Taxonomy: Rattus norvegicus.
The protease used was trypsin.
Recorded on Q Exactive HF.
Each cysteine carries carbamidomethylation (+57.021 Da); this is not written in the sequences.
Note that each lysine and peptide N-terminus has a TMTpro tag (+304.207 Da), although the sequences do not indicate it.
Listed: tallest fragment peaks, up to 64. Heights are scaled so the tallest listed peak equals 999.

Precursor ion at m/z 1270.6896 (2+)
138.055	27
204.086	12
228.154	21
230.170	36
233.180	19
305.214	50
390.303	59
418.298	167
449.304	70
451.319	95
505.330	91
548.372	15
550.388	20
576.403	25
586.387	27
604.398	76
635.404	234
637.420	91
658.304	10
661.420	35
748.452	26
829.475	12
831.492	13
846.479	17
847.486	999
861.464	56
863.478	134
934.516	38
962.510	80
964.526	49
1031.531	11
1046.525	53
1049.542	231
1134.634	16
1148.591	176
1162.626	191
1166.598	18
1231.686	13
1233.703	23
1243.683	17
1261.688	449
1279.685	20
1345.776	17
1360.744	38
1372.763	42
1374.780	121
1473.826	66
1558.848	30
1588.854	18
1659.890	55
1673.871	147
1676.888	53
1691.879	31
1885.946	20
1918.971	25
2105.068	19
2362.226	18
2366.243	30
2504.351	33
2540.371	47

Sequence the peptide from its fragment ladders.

With a charge of 2+, the precursor at m/z 1270.6896 amounts to 2539.365 Da as a neutral molecule.

The y series is read from the C-terminus and starts from water plus a proton (19.018):
y1 451.319: +432.301 = K(+304.21)
y2 550.388: +99.069 = V
y3 637.420: +87.032 = S
y ion 964.526: +327.106 = unidentified residues
y ion 1166.598: +202.072 = tentatively A + M, or D + S, order unknown
y ion 1279.685: +113.087 = L/I
Mass difference, last y ion to MH+: 1260.69 = unidentified residues

b series, read from the N-terminus, beginning at a proton (1.007):
b1 418.298: +417.291 = L/I with the terminal +304.21
b2 505.330: +87.032 = S
b3 604.398: +99.068 = V
b4 661.420: +57.022 = G
b5 748.452: +87.032 = S
b6 863.478: +115.026 = D
b7 934.516: +71.038 = A
b8 1049.542: +115.026 = D
b9 1162.626: +113.084 = L/I
b10 1261.688: +99.062 = V
b11 1374.780: +113.092 = L/I
b ion 1691.879: +317.099 = unidentified residues

Across the two ladders, b 1691.879 to the complement of y 964.526: 115.03 = D
Across the two ladders, b 1691.879 to the complement of y 637.420: 212.08 = tentatively D + P, order unknown

Partial sequence: LSVGSDADLVL[202.072]D[212.08]SVK. Read L as L or I.

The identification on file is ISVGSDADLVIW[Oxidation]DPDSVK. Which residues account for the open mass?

Gap 202.072 -> W[Oxidation] (202.074)
Gap 212.08 -> PD (212.080)
The peptide's calculated mass is 2539.367 Da.

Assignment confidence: strong, 90%
Fragment matches: 305.214 = whole tag, 390.303 = a1, 418.298 = b1, 451.319 = y1, 505.330 = b2, 550.388 = y2, 576.403 = a3, 586.387 = b3-H2O, 604.398 = b3, 637.420 = y3, 661.420 = b4, 748.452 = b5, 831.492 = y5-H2O, 863.478 = b6, 934.516 = b7, 964.526 = y6, 1031.531 = b8-H2O, 1049.542 = b8, 1134.634 = a9, 1148.591 = y7-H2O, 1162.626 = b9, 1166.598 = y7, 1233.703 = a10, 1243.683 = b10-H2O, 1261.688 = b10, 1279.685 = y8, 1360.744 = y9-H2O, 1374.780 = b11, 1473.826 = y10-H2O, 1558.848 = b12-H2O, 1588.854 = y11-H2O, 1659.890 = y12-H2O, 1673.871 = b13-H2O, 1691.879 = b13, 1885.946 = b15-H2O, 1918.971 = y15-H2O, 2105.068 = y17-H2O, 2540.371 = precursor